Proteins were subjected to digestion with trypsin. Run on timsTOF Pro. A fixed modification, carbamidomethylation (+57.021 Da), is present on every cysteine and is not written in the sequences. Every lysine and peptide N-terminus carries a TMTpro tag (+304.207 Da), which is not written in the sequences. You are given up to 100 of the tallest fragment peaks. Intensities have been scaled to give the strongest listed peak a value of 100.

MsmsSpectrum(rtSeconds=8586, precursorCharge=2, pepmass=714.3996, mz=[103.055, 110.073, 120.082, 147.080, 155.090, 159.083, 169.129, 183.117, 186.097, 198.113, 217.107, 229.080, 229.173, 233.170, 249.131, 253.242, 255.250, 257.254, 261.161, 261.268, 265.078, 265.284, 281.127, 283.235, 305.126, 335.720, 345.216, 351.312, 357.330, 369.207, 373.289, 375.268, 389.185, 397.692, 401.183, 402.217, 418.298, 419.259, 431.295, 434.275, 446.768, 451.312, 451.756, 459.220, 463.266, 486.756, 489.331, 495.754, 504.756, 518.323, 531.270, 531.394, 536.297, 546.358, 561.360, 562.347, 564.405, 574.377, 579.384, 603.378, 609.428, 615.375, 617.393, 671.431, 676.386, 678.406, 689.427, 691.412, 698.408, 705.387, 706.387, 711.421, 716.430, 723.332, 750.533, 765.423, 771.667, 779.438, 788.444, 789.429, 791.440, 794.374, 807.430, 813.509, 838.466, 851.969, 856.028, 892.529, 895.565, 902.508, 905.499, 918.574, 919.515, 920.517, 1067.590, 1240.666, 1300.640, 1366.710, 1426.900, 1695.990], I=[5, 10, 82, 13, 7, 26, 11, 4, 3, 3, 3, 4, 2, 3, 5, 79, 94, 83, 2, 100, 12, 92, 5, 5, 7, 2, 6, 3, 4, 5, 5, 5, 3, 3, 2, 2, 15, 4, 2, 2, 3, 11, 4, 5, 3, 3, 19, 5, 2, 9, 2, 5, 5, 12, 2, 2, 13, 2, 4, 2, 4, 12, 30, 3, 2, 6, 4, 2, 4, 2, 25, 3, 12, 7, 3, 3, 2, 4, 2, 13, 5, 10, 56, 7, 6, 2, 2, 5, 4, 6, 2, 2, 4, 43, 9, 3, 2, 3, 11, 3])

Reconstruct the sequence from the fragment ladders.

The 2+ precursor at m/z 714.3996 corresponds to a neutral mass of 1426.785 Da.

b series, read from the N-terminus, starting from a proton (1.007):
b1 418.298: +417.291 = L/I with the terminal +304.21
b2 489.331: +71.033 = A
b3 546.358: +57.027 = G
b4 706.387: +160.029 = C(+57.02)
b5 807.430: +101.043 = T
b6 920.517: +113.087 = L/I
b7 1067.590: +147.073 = F
Between the last b ion and the whole peptide (MH+ - H2O): 342.19 = maybe R + W; order not shown

From these steps alone: LAGCTLF[342.19 Da]. Any L could be I.

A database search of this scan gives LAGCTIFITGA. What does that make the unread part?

Gap 342.19 -> ITGA (342.190)
Its calculated mass is 1426.781 Da, and the precursor gives 1426.785.

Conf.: secure
Fragment matches:
120.082 immonium F
418.298 b1
489.331 b2
546.358 b3
705.387 p-18^2
706.387 b4
779.438 a5
789.429 b5-18
807.430 b5
892.529 a6
902.508 b6-18
920.517 b6
1067.590 b7